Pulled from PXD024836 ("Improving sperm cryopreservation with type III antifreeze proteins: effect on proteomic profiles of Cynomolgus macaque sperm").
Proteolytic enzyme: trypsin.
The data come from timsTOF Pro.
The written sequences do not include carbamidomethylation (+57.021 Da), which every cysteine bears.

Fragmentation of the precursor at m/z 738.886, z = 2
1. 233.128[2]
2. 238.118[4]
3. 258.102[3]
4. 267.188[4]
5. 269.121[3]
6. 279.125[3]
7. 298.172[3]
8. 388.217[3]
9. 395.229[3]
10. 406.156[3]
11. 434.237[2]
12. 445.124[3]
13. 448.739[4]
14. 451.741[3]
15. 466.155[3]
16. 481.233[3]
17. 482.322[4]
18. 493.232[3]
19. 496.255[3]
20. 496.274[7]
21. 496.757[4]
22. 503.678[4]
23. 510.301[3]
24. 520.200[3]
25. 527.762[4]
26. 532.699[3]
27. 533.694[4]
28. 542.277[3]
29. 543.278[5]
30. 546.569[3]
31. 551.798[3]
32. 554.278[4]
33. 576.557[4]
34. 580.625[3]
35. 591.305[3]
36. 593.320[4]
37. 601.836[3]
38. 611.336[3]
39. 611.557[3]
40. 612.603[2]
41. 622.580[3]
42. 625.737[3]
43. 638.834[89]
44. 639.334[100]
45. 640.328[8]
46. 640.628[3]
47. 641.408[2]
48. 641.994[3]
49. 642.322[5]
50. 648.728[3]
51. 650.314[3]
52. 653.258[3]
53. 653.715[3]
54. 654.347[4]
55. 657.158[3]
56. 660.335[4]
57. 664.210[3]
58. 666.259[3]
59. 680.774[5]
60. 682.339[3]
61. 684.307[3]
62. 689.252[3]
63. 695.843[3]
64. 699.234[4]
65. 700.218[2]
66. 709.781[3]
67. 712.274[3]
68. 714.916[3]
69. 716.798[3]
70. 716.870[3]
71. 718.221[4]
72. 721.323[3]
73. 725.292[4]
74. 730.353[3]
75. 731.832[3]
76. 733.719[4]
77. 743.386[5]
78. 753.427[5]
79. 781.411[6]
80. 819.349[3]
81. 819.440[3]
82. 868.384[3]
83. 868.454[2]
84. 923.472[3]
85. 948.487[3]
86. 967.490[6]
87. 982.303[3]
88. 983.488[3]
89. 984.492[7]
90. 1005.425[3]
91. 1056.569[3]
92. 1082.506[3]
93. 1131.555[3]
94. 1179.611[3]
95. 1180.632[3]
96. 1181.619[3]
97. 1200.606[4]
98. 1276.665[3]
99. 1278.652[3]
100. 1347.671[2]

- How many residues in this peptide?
  Peptide length = 12 residues.

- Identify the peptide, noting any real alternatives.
  SLPPVTTWVWYK
Confidence: fairly high

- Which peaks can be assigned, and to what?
  b3 = 298.172; b4 = 395.229; y3 = 496.255; int PPVTT = 496.274; y10++ = 638.834; y10++ 13C = 639.334; y5 = 781.411; y7 = 983.488; y9 = 1179.611; y10 = 1276.665

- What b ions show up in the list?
  b3 and b4.

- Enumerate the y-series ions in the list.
  y3, y5, y7, y9 and y10.

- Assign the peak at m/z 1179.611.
  mz=1179.611; ion=y9; description=the last 9 residues (PVTTWVWYK), charge 1+